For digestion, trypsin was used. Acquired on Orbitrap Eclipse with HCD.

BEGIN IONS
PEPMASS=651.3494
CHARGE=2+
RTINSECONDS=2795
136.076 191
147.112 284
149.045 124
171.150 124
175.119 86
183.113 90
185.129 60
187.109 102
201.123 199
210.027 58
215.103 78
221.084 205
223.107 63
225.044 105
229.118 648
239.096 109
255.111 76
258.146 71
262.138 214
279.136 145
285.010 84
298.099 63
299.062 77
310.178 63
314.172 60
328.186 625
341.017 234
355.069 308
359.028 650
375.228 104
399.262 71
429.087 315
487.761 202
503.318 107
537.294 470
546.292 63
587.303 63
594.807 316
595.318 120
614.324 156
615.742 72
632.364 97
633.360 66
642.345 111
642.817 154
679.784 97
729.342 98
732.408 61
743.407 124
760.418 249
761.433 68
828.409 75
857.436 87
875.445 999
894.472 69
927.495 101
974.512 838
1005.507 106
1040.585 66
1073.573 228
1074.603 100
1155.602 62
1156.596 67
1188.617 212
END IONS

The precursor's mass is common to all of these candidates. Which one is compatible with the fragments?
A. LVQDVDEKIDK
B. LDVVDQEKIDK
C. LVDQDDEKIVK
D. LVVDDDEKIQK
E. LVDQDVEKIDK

LDVVDQEKIDK, choice B.

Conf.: confident
Fragment annotation:
ion	m/z
y7	875.445
y8	974.512
b2	229.118
b3	328.186
y9^2+	537.294
y10^2+	594.807
y1	147.112
y6	760.418
y9	1073.573
y2	262.138
y10	1188.617
y8^2+	487.761
a2	201.123
precursor-H2O^2+	642.345
y4	503.318
internal-DV-CO	187.109
y5	632.364
y7-H2O	857.436
internal-DV	215.103
internal-EK	258.146
b3-H2O	310.178
internal-DVV	314.172